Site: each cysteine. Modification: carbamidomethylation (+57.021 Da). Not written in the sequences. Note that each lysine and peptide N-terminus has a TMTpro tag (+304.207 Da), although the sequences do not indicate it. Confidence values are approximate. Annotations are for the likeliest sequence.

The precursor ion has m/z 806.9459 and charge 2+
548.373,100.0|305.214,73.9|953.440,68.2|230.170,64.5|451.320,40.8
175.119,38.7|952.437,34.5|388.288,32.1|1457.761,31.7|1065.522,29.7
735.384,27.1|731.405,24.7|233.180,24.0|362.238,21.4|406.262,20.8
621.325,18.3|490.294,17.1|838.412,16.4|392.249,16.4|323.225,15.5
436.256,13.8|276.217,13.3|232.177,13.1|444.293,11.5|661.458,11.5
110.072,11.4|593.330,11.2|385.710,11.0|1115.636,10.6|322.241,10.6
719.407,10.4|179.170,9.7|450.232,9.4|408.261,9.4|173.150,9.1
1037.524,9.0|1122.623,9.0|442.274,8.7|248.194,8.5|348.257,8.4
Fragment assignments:
305.214  intact tag
362.238  b1
451.320  y1
490.294  b2
548.373  y2
661.458  y3
952.437  b6
1037.524  a7
1065.522  b7
Possible identities: {"GQTMDDIPK": "99%"}
Calculated mass: 1611.8787 Da; Share of listed intensity explained: 37%; Cleavages seen: 5 of 8; Protein: Coiled-coil domain-containing protein 25 (CCDC25, A0A9F5N7N2); Precursor neutral mass: 1611.877 Da; Order taken from the database: T3-D6

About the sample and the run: Source species: Python bivittatus. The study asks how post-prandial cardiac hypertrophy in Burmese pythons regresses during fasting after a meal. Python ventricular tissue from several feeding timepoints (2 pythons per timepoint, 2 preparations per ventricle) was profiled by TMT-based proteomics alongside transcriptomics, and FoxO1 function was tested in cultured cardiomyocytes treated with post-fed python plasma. Sample details: material: heart ventricle tissue; mixed: pooled feeding timepoints (TMT multiplex). The digestion used trypsin. Acquisition instrument: Q Exactive HF-X. Fragment peaks have been charge-reduced to 1+ wherever their charge could be determined.